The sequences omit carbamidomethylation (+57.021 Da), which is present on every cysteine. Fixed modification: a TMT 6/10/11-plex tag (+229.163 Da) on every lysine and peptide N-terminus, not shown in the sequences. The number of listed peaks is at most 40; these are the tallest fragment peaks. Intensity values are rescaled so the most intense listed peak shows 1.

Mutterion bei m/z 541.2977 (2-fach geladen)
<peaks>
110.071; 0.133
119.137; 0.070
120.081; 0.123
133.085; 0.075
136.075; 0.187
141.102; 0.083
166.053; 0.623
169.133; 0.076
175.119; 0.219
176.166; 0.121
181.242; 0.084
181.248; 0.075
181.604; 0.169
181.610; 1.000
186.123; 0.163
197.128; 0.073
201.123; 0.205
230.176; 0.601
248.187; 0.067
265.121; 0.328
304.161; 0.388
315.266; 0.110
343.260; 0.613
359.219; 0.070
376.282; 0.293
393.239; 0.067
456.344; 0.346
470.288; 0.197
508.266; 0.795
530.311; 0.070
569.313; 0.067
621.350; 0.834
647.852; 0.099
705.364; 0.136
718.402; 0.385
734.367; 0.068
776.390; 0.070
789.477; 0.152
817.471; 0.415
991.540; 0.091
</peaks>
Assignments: y(1) (166.053), y(2) (265.121), b(1) (393.239), b(2) (508.266), b(3) (621.350), b(4) (718.402), b(5) (817.471), y(2)-CH4SO (201.123), a(5) (789.477), Imm-Y (136.075)
Best candidate: YDIPVVM[Oxidation] - 0.99
Share of listed intensity explained: 41%; Backbone bonds with an ion: 6 of 6; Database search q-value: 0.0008; Protein match: Tryptophanase (tnaA, Q8XB34); Neutral mass: 1080.581 Da; Peptide ends: one end was not made by the enzyme; Residues whose order the peaks leave open: none

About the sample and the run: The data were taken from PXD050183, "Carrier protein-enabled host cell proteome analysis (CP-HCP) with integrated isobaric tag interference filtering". The sample was taken from Escherichia coli. Experimental condition: strain: DH5-alpha; material: cell lysate digest; medium: LB broth. The proteins had been digested by trypsin. The instrument in this experiment was Orbitrap Fusion; ions were fragmented by HCD.